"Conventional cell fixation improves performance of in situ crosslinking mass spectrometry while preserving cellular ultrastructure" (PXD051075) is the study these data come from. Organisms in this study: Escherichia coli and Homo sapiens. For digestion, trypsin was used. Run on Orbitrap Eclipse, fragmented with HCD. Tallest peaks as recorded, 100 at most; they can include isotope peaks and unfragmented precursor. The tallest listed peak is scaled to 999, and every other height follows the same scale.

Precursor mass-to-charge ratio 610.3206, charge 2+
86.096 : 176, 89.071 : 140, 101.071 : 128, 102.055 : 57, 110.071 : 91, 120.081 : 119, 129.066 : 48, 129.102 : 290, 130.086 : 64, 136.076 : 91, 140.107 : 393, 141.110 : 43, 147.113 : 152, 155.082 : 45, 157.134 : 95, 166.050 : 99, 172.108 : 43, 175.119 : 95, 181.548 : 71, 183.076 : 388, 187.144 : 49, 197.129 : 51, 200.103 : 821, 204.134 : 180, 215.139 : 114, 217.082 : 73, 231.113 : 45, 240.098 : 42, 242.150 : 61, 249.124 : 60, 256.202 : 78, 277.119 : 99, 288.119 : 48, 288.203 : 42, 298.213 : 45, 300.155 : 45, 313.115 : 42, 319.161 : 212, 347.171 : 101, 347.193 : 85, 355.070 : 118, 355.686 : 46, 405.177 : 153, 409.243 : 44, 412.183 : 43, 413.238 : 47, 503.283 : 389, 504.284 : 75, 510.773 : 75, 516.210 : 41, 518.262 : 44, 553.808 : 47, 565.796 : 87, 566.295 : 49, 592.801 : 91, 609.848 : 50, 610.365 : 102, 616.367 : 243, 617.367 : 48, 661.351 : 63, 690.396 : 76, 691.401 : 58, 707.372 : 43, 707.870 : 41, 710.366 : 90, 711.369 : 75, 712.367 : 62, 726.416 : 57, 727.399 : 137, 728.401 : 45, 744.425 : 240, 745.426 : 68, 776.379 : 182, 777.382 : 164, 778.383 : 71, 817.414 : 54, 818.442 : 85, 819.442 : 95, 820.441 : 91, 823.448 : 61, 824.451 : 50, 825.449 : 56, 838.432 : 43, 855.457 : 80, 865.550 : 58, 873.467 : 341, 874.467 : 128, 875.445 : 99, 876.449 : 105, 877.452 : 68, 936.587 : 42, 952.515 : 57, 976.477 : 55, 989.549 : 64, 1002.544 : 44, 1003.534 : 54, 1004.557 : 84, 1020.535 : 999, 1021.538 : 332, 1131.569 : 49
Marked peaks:
1020.535 → y(8)
200.103 → b(2)
503.283 → y(4)
183.076 → b(2)-NH3
873.467 → y(7)
1021.538 → y(8) isotope
129.102 → y(1)-H2O
616.367 → y(5)
744.425 → y(6)
319.161 → y(3)
204.134 → y(2)
86.096 → imm L/I
405.177 → QFE internal
147.113 → y(1)
727.399 → y(6)-NH3
101.071 → imm Q
874.467 → y(7) isotope
120.081 → imm F
347.171 → b(3)
277.119 → FE internal
565.796 → y(9)-H2O++
855.457 → y(7)-H2O
510.773 → y(8)++
504.284 → y(4) isotope
745.426 → y(6) isotope
130.086 → y(1)-NH3
242.150 → QL internal
249.124 → FE-CO internal
726.416 → y(6)-H2O
102.055 → imm E
1131.569 → y(9)-NH3
566.295 → y(9)-H2O++ isotope
617.367 → y(5) isotope
413.238 → LK(+56.03)D internal
728.401 → y(6)-NH3 isotope
300.155 → K(+56.03)D internal
298.213 → LK(+56.03) internal
518.262 → FEQL internal
172.108 → a(2)
Top hit: AQFEQLK(+56.03)DGK
How sure: 0.90
Share of listed intensity explained: 59%; Bond coverage: 8 of 9; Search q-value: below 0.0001; Protein: Plectin (PLEC, Q15149); Location: 3463-3472; Species: Homo sapiens; Order not fixed by the main ion series: A1-Q2